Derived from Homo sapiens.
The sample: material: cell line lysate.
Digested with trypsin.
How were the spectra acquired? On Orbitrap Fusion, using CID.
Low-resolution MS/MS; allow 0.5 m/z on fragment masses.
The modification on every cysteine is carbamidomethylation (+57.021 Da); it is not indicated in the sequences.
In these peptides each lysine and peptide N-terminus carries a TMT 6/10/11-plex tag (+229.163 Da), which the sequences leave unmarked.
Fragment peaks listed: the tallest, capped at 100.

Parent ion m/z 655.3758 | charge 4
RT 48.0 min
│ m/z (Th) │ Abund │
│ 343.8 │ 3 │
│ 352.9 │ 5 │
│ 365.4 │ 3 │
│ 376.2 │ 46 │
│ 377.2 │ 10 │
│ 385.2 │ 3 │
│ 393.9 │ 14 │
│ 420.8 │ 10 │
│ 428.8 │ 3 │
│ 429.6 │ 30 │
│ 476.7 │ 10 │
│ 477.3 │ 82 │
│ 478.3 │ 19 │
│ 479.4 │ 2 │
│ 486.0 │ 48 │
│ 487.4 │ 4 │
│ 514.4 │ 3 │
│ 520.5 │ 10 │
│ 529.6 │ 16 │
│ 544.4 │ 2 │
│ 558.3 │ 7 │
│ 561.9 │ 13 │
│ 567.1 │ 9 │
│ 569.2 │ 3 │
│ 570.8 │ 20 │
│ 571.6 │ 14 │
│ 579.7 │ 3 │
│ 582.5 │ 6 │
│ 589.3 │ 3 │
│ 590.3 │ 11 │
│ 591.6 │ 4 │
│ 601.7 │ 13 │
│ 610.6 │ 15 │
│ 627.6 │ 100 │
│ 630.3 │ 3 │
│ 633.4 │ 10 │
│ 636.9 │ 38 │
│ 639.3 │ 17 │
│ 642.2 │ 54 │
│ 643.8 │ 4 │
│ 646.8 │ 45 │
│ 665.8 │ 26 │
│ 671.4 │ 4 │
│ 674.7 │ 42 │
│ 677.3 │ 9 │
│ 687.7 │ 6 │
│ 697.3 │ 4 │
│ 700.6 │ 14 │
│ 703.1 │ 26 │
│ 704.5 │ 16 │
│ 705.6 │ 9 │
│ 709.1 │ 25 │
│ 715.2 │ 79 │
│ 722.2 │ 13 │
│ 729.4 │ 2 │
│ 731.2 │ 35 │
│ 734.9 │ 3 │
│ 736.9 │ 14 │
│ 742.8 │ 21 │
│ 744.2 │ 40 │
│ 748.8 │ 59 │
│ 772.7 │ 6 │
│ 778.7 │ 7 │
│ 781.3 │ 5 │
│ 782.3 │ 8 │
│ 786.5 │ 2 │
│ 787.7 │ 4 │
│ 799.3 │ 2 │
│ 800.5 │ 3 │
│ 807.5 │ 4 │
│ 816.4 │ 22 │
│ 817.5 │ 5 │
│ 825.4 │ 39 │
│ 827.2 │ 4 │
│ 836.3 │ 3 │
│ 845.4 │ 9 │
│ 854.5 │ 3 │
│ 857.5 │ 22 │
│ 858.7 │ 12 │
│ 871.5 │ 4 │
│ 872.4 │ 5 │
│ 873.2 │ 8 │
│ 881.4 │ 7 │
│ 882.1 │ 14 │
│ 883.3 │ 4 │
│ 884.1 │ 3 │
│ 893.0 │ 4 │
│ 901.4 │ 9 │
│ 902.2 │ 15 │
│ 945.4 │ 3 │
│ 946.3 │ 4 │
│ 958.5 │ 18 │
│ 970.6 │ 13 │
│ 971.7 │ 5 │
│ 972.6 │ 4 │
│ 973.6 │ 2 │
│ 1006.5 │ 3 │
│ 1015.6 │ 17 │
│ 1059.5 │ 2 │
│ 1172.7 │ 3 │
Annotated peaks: 376.2 y1 +K, 477.3 y2 +T, 590.3 y3 +L, 704.5 y4 +N, 567.1 y8++, 610.6 y9++ +S, 674.7 y10++ +Q, 731.2 y11++ +L, 825.4 y13++ +ST, 487.4 b3 +SGL, 729.4 b5 +NQ, 786.5 b6 +G, 857.5 b7 +A, 970.6 b8 +I, 636.9 b11++ +STL, 700.6 b12++ +Q, 744.2 b13++ +S, 901.4 b16++ +SDI, 570.8 b10-H2O++, 627.6 b11-H2O++, 377.2 y1 isotope, 478.3 y2 isotope, 705.6 y4 isotope, 971.7 b8 isotope
Sequences that fit:
* SGLNQGAISTLQSSDILNLTK (99%)
Modified residues: only the fixed ones; Formula: C107[13C]8H198N28[15N]2O38; Precursor error: +1.9 ppm; Intensity explained: 41%; Bonds covered: 14 of 20; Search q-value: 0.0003; Protein: E3 ubiquitin-protein ligase HECTD1 (HECTD1, Q9ULT8); Taxon: Homo sapiens; Order not fixed by the main ion series: S1-L3, N4-Q5, S9-T10, S14-I16